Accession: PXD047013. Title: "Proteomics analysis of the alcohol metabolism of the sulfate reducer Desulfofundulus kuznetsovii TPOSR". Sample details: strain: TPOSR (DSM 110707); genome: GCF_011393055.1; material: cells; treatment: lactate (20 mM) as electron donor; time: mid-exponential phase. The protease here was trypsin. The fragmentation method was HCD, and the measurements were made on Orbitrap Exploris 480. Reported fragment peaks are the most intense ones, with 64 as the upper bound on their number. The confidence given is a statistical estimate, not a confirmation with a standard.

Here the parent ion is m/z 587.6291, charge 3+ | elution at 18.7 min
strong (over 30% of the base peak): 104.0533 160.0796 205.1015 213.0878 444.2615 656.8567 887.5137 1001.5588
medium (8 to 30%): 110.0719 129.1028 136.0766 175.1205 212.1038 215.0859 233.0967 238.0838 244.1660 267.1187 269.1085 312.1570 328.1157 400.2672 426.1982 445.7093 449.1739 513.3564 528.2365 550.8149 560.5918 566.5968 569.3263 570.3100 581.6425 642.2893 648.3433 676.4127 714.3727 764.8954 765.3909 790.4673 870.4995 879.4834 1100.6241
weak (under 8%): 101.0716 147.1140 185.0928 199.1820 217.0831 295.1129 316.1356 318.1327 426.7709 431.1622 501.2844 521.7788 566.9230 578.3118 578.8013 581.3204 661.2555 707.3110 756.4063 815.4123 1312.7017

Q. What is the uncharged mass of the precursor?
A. First m/z − 1.00728, then × 3: 1759.865 Da.

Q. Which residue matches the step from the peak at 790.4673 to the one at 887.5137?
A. The gap amounts to 97.0464; the matching residue is proline (P) at residue mass 97.0528.

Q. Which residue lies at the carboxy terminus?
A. K, that is, lysine.

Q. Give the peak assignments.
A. {"147.1140": "y1 +K", "244.1660": "y2 +P", "400.2672": "y3 +R", "513.3564": "y4 +I", "676.4127": "y5 +Y", "790.4673": "y6 +N", "887.5137": "y7 +P", "444.2615": "y7^2", "1001.5588": "y8 +N", "501.2844": "y8^2", "1100.6241": "y9 +V", "550.8149": "y9^2", "1312.7017": "y11 +PD", "656.8567": "y11^2", "714.3727": "y12^2 +D", "764.8954": "y13^2 +T", "815.4123": "y14^2 +T", "233.0967": "b2 +MT", "449.1739": "b4 +TD", "661.2555": "b6 +PD", "129.1028": "y1-H2O", "870.4995": "y7-NH3", "648.3433": "y11-NH3^2", "215.0859": "b2-H2O", "316.1356": "b3-H2O", "431.1622": "b4-H2O", "205.1015": "a2", "185.0928": "DP-CO internal", "212.1038": "NP internal", "213.0878": "DP internal", "217.0831": "TD internal", "312.1570": "PDV internal", "318.1327": "TTD internal", "328.1157": "DPD internal", "426.1982": "PDVN internal", "104.0533": "imm. M", "136.0766": "imm. Y", "765.3909": "y13^2+i"}

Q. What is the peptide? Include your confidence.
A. MTTDPDVNPNYIRPK
Confidence: secure